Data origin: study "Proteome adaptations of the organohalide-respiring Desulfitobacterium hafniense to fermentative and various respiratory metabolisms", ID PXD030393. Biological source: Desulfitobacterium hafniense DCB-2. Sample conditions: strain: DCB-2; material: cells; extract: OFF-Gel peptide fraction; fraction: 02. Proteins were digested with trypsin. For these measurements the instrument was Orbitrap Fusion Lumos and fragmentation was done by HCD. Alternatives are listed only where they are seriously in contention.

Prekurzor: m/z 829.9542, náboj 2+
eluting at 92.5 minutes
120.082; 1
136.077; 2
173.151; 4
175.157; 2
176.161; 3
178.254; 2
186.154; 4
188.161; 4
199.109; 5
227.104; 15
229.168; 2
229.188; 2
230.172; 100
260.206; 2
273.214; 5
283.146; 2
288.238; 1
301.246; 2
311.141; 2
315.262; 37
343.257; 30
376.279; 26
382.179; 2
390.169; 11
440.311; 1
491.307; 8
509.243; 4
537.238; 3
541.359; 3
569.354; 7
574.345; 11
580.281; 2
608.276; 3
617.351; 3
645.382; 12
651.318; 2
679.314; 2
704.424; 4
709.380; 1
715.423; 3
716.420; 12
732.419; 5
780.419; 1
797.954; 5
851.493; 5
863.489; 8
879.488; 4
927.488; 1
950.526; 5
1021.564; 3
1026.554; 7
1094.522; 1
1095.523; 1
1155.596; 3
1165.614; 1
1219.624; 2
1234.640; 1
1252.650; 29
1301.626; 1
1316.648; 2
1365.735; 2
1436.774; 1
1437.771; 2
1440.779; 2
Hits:
1. (tmt)-IPEYFAAM(ox)DK(tmt), 0.99
Mods: a TMT 6/10/11-plex tag on the N-terminus, oxidation on M8 and a TMT 6/10/11-plex tag on K10
Molecular formula: C71[13C]8H121N13[15N]2O21S
Calculated mass: 1657.8791 Da
Cleavages seen: 9 of 9
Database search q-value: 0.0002
Organism: Desulfitobacterium hafniense
Observed mass: 1657.894 Da
Stretches of unproven order: none
Peak identities:
120.082; 1 immonium F
136.077; 2 immonium Y
173.151; 4 ?
175.157; 2 ?
176.161; 3 ?
178.254; 2 ?
186.154; 4 ?
188.161; 4 ?
199.109; 5 ?
227.104; 15 ?
229.168; 2 ?
229.188; 2 ?
230.172; 100 whole tag
260.206; 2 ?
273.214; 5 ?
283.146; 2 ?
288.238; 1 ?
301.246; 2 ?
311.141; 2 ?
315.262; 37 a(1)
343.257; 30 b(1)
376.279; 26 y(1)
382.179; 2 int. YFA
390.169; 11 int. PEY
440.311; 1 b(2)
491.307; 8 y(2)
509.243; 4 ?
537.238; 3 int. PEYF
541.359; 3 a(3)
569.354; 7 b(3)
574.345; 11 y(3)-CH4SO
580.281; 2 ?
608.276; 3 int. PEYFA
617.351; 3 ?
645.382; 12 y(4)-CH4SO
651.318; 2 ?
679.314; 2 int. PEYFAA
704.424; 4 a(4)
709.380; 1 y(4)
715.423; 3 ?
716.420; 12 y(5)-CH4SO
732.419; 5 b(4)
780.419; 1 y(5)
797.954; 5 p-CH4SO^2+
851.493; 5 a(5)
863.489; 8 y(6)-CH4SO
879.488; 4 b(5)
927.488; 1 y(6)
950.526; 5 b(6)
1021.564; 3 b(7)
1026.554; 7 y(7)-CH4SO
1094.522; 1 ?
1095.523; 1 ?
1155.596; 3 y(8)-CH4SO
1165.614; 1 ?
1219.624; 2 b(9)-CH4SO
1234.640; 1 ?
1252.650; 29 y(9)-CH4SO
1301.626; 1 ?
1316.648; 2 y(9)
1365.735; 2 ?
1436.774; 1 ?
1437.771; 2 ?
1440.779; 2 ?